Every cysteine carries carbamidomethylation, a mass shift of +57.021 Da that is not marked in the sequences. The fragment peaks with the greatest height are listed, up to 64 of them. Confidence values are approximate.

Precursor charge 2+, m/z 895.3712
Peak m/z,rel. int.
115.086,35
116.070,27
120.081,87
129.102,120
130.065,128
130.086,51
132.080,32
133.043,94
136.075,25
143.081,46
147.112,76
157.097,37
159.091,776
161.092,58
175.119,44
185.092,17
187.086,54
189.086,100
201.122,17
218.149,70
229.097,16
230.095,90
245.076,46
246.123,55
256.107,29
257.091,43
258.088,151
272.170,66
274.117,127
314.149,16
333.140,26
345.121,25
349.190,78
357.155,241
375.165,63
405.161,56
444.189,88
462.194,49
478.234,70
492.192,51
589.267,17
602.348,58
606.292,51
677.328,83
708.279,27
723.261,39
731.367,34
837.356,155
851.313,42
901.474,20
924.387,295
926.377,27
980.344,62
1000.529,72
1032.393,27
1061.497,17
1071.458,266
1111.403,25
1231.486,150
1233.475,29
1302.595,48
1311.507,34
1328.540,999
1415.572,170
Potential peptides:
1) TSWSPCFSCAQEMAK (confidence 99%)
Modifications: only the fixed ones
Molecular formula: C75H112N20O25S3
Precursor mass error: +0.5 ppm
Explained intensity: 82%
Backbone bonds with an ion: 13 of 14
From protein: DNA dC->dU-editing enzyme APOBEC-3G (APOBEC3G, Q9HC16)
Peptide ends: one end was not made by the enzyme
Fragment assignments:
| m/z | ion |
|---|---|
| 147.112 | y1 |
| 218.149 | y2 |
| 349.190 | y3 |
| 478.234 | y4 |
| 606.292 | y5 |
| 677.328 | y6 |
| 837.356 | y7 |
| 924.387 | y8 |
| 1071.458 | y9 |
| 1231.486 | y10 |
| 1328.540 | y11 |
| 1415.572 | y12 |
| 189.086 | b2 |
| 375.165 | b3 |
| 462.194 | b4 |
| 129.102 | y1-H2O |
| 130.086 | y1-NH3 |
| 201.122 | y2-NH3 |
| 589.267 | y5-NH3 |
| 1311.507 | y11-NH3 |
| 357.155 | b3-H2O |
| 444.189 | b4-H2O |
| 161.092 | a2 |
| 157.097 | internal SP-CO |
| 185.092 | internal SP |
| 230.095 | internal PC-CO |
| 246.123 | internal SW-CO |
| 256.107 | internal SW-H2O |
| 258.088 | internal PC |
| 274.117 | internal SW |
| 345.121 | internal SPC |
| 405.161 | internal PCF |
| 492.192 | internal SPCF |
| 723.261 | internal PCFSCA |
| 120.081 | immonium F |
| 133.043 | immonium C(cam) |
| 159.091 | immonium W |

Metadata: Organism: Homo sapiens. Sample conditions: strain: peripheral blood mononuclear cells; material: whole cell lysate; extract: affinity pull-down on immobilised UNC0965 (biotinylated UNC0638). The protein sample was treated with trypsin for digestion. Instrument for these spectra: Q Exactive. Charge deconvolution was applied to those fragments whose charge was readable.